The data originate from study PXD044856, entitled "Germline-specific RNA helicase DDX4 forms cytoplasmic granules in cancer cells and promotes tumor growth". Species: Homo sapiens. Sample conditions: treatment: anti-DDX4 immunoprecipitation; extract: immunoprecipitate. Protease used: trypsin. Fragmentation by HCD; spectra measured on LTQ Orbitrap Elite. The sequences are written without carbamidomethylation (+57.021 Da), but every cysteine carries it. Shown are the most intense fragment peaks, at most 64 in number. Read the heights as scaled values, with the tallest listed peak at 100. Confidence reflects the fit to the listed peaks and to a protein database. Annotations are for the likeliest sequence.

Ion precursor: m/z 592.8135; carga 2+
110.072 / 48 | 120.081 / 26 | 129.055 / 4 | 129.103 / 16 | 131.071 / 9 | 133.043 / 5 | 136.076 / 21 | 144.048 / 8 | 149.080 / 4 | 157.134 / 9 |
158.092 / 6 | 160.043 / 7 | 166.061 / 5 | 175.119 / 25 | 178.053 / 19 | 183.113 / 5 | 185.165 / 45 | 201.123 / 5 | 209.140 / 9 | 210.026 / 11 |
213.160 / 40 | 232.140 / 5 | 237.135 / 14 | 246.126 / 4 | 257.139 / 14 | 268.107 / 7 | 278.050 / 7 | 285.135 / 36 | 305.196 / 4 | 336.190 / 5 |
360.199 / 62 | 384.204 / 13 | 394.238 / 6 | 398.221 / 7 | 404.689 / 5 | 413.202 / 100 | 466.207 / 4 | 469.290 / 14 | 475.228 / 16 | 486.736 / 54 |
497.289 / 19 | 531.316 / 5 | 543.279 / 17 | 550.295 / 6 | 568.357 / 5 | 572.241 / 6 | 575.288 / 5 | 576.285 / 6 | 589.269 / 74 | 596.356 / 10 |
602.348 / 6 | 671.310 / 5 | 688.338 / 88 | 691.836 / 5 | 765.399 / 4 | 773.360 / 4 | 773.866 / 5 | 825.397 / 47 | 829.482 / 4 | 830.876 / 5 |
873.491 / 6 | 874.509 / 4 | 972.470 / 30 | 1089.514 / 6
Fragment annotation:
175.119  y1
232.140  y2
360.199  y4
475.228  y5
589.269  y6
688.338  y7
825.397  y8
413.202  y8++
972.470  y9
486.736  y9++
543.279  y10++
213.160  b2
497.289  b4
596.356  b5
158.092  y1-NH3
572.241  y6-NH3
671.310  y7-NH3
404.689  y8-NH3++
185.165  a2
469.290  a4
568.357  a5
209.140  int. HV-CO
237.135  int. HV
257.139  int. FH-CO
285.135  int. FH
384.204  int. FHV
398.221  int. LFH
466.207  int. HVNN(deam)
110.072  immonium H
120.081  immonium F
Putative IDs:
- VLFHVNN(deam)GAGR	0.99
Modifications: deamidation on N7
Elemental formula: C52H81N17O15
Monoisotopic mass: 1183.6098 Da
Precursor error: +2.2 ppm
Backbone bonds with an ion: 9 of 10
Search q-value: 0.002
Precursor neutral mass: 1183.612 Da
Residues whose order the peaks leave open: G8-A9